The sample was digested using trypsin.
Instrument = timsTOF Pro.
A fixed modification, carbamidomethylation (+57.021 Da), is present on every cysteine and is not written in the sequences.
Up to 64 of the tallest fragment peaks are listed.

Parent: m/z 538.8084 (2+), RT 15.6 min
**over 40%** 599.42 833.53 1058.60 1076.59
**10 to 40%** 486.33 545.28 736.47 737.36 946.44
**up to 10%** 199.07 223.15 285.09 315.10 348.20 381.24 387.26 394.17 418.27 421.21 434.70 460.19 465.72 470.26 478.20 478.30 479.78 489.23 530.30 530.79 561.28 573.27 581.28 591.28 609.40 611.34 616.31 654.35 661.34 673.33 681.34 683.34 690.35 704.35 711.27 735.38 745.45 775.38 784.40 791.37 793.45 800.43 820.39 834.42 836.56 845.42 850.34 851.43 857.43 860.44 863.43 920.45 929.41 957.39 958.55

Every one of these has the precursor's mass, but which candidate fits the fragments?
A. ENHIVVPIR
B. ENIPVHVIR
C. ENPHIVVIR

Best fit: C

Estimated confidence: near certain, 99%
Ion assignments: {"y4": 486.33, "y5": 599.42, "y6": 736.47, "y7": 833.53, "b4": 478.20, "b5": 591.28, "b6": 690.35, "b4-H2O": 460.19, "b5-H2O": 573.27}